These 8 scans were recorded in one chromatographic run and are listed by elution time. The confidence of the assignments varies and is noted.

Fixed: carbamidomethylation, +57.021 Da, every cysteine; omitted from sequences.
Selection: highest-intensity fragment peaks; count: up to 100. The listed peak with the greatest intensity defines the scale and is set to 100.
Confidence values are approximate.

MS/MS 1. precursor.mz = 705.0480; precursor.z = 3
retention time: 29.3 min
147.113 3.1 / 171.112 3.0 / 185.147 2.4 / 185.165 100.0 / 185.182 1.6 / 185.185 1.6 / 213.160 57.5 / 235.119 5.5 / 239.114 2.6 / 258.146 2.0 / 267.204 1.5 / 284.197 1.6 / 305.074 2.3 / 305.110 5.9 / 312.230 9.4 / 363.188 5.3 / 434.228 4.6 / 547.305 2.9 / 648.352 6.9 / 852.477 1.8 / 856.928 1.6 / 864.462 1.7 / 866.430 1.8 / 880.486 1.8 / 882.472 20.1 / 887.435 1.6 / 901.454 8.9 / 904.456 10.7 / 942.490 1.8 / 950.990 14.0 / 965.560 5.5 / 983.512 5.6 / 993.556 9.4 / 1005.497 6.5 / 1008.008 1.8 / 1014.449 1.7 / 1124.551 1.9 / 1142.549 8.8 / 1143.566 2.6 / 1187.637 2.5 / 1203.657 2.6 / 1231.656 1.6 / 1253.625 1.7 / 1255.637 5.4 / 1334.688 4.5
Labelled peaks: none
Interpretation: no peptide assigned
Observed mass: 2112.122 Da

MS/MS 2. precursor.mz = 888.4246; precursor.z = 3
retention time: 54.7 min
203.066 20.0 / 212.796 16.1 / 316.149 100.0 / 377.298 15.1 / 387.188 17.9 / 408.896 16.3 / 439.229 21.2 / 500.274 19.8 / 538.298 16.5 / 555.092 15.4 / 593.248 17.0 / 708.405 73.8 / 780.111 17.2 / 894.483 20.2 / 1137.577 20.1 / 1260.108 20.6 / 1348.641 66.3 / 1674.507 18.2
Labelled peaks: {"b2": 203.066, "b3": 316.149, "y3": 439.229, "b5": 500.274, "y4": 538.298, "y6": 708.405, "y7": 894.483, "y9": 1137.577}
Interpretation: SDILAVHEFTHGAM(ox)ENWGLVTYR with an M+1 precursor (55%); alternatively SDILAVHEFTHGAM(ox)EN(deam)WGLVTYR (35%)
Observed mass: 2662.252 Da (M+1 peak)

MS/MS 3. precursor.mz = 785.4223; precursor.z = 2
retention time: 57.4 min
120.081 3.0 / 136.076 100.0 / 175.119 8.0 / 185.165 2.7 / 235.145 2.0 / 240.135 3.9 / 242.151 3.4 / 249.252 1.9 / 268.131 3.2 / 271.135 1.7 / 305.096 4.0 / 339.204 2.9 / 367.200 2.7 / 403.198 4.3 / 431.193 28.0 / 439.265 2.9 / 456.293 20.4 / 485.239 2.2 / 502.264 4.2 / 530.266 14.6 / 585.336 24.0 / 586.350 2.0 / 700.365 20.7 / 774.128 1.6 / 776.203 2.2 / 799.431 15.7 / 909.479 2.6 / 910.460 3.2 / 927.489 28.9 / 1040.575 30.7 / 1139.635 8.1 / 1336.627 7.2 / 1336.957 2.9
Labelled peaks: {"immonium Y": 136.076, "y1": 175.119, "a3": 240.135, "internal IQ": 242.151, "b3": 268.131, "a4": 403.198, "b4": 431.193, "y4-NH3": 439.265, "y4": 456.293, "a5": 502.264, "b5": 530.266, "y5": 585.336, "y6": 700.365, "y7": 799.431, "y8-H2O": 909.479, "y8-NH3": 910.460, "y8": 927.489, "y9": 1040.575, "y10": 1139.635}
Interpretation: N(-nh3)GIYVIQVDEPALR (70%)
Observed mass: 1568.830 Da

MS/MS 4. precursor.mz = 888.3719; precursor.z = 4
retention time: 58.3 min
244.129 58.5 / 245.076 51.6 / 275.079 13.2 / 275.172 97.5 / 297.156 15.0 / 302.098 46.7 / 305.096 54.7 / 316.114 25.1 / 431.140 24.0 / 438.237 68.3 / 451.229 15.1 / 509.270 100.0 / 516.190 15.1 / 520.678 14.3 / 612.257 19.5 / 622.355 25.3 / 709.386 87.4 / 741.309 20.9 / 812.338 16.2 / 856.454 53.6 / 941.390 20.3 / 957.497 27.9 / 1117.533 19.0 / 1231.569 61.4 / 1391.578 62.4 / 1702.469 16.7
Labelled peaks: {"b3": 244.129, "internal DE": 245.076, "internal CN": 275.079, "y3": 275.172, "internal PGAA": 297.156, "internal ADD": 302.098, "internal EAD": 316.114, "internal EADD": 431.140, "y4": 438.237, "b6-H2O": 451.229, "y5": 509.270, "y6": 622.355, "y7": 709.386, "y8": 856.454, "y9": 957.497, "y10": 1117.533, "y11": 1231.569}
Interpretation: AATPGAAEADEAEADDEEGEDLCNCTFSLAYGAK with an M+2 precursor (90%)
Monoisotopic mass: 3547.4515 Da
Explained intensity: 77%
Observed mass: 3549.458 Da (M+2 peak)

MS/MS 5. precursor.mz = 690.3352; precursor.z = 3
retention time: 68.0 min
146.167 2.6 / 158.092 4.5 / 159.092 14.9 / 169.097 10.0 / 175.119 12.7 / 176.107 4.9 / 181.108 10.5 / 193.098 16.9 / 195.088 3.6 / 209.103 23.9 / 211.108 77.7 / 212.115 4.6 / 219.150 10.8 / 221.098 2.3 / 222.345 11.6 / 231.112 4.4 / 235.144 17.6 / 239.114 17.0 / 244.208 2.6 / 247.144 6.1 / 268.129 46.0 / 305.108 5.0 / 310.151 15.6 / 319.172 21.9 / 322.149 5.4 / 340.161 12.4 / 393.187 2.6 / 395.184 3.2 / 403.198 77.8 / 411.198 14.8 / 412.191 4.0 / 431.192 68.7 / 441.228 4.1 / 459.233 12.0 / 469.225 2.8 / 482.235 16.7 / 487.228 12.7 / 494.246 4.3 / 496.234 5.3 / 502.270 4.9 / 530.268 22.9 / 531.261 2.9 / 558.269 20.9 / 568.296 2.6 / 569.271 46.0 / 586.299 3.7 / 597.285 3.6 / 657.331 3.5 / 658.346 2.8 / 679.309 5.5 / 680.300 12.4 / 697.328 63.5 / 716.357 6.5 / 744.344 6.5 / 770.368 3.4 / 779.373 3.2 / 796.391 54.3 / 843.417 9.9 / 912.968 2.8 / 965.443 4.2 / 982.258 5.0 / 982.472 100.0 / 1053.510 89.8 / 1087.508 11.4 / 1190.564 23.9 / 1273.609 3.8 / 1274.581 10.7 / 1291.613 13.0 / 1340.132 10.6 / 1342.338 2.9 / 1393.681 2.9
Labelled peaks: {"y1-NH3": 158.092, "immonium W": 159.092, "y1": 175.119, "internal HA-CO": 181.108, "b2-H2O": 193.098, "internal HA": 209.103, "b2": 211.108, "internal VF-CO": 219.150, "internal TH": 239.114, "internal VF": 247.144, "b3": 268.129, "internal THA": 310.151, "y3": 319.172, "y6-H2O++": 340.161, "internal HAW": 395.184, "a4": 403.198, "internal TTHA": 411.198, "b4": 431.192, "y4": 482.235, "internal FTTH": 487.228, "b5": 530.268, "y5": 569.271, "y6-H2O": 679.309, "y6-NH3": 680.300, "y6": 697.328, "y13++": 770.368, "y7-NH3": 779.373, "y7": 796.391, "y8-NH3": 965.443, "y8": 982.472, "y9": 1053.510, "b10": 1087.508, "y10": 1190.564, "b11": 1273.609, "y11-NH3": 1274.581, "y11": 1291.613}
Interpretation: LN(-nh3)GYVFTTHAWVQSYGSR (75%)
Observed mass: 2067.984 Da

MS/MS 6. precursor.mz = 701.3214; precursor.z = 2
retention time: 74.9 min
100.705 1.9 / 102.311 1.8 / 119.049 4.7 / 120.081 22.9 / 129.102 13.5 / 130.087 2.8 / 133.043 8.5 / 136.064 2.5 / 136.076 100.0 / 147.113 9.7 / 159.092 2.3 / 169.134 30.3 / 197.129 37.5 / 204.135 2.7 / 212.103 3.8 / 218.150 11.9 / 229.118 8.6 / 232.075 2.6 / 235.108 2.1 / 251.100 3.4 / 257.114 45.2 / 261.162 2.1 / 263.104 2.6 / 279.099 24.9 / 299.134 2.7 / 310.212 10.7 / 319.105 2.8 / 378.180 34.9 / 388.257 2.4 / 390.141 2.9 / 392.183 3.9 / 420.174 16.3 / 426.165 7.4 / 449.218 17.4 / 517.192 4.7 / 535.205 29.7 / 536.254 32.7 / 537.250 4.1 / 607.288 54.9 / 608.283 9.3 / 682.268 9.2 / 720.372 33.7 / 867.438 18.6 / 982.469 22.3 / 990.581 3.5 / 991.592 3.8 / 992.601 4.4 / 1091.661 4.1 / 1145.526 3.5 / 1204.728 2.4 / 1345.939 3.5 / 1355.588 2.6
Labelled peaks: {"immonium F": 120.081, "y1-H2O": 129.102, "y1-NH3": 130.087, "immonium C(cam)": 133.043, "immonium Y": 136.076, "y1": 147.113, "y2": 218.150, "a2": 229.118, "internal AC": 232.075, "internal DF-CO": 235.108, "b2": 257.114, "internal FL": 261.162, "internal DF": 263.104, "internal YD": 279.099, "internal SAC": 319.105, "y3": 378.180, "a3": 392.183, "b3": 420.174, "internal YDF": 426.165, "y4": 449.218, "b4-H2O": 517.192, "b4": 535.205, "y5": 536.254, "y6": 607.288, "b5": 682.268, "y7": 720.372, "y8": 867.438, "y9": 982.469, "y10": 1145.526}
Interpretation: (fo)-EVYDFLASACAK (90%)
Monoisotopic mass: 1400.6282 Da
Explained intensity: 79%
Observed mass: 1400.628 Da

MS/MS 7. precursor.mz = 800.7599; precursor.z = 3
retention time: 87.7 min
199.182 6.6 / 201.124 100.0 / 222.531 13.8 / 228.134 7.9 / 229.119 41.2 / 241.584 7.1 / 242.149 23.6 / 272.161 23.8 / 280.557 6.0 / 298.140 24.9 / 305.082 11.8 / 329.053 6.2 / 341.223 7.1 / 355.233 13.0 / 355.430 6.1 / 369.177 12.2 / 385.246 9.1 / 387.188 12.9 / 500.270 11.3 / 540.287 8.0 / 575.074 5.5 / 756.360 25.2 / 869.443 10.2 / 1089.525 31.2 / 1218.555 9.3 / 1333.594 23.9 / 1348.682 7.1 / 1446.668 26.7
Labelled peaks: {"a2": 201.124, "internal QV": 228.134, "b2": 229.119, "internal LQ": 242.149, "internal ISA": 272.161, "b3-H2O": 298.140, "internal LLQ": 355.233, "b4-H2O": 369.177, "b4": 387.188, "b5": 500.270, "y5": 540.287, "y7": 756.360, "y8": 869.443, "y10": 1089.525, "y11": 1218.555, "y12": 1333.594, "y13": 1446.668}
Interpretation: DISALLLQVLDEGYLTDAQGHK with an M+1 precursor (90%)
Monoisotopic mass: 2398.2380 Da
Explained intensity: 82%
Observed mass: 2399.258 Da (M+1 peak)

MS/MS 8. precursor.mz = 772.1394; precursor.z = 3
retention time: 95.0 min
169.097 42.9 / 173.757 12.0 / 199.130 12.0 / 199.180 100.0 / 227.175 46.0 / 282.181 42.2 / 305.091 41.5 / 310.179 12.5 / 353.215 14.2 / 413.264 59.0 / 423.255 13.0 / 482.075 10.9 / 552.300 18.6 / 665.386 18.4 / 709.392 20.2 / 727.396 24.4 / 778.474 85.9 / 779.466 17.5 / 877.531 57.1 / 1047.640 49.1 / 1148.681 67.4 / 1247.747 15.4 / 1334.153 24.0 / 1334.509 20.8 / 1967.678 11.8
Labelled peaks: {"internal PA": 169.097, "a2": 199.180, "b2": 227.175, "internal IPA": 282.181, "y2": 310.179, "internal PAIA": 353.215, "y3": 423.255, "y4": 552.300, "y5": 665.386, "y6": 778.474, "y7": 877.531, "y9": 1047.640, "y10": 1148.681, "y11": 1247.747}
Interpretation: IIPAIATTTALVTGLVIIELYK with an M+1 precursor (90%)
Monoisotopic mass: 2312.3971 Da
Explained intensity: 70%
Observed mass: 2313.396 Da (M+1 peak)

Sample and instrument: The sample was sourced from Sordaria macrospora. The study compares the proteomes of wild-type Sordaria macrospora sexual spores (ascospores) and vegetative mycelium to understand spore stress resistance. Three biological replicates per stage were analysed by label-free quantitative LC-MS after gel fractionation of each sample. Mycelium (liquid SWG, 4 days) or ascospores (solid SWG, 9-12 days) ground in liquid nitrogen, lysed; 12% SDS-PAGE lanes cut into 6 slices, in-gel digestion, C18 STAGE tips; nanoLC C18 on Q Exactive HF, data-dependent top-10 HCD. Recorded for this sample: genotype: wild type; medium: SWG medium. Digested with trypsin. MS2 spectra: HCD, acquired on Q Exactive HF.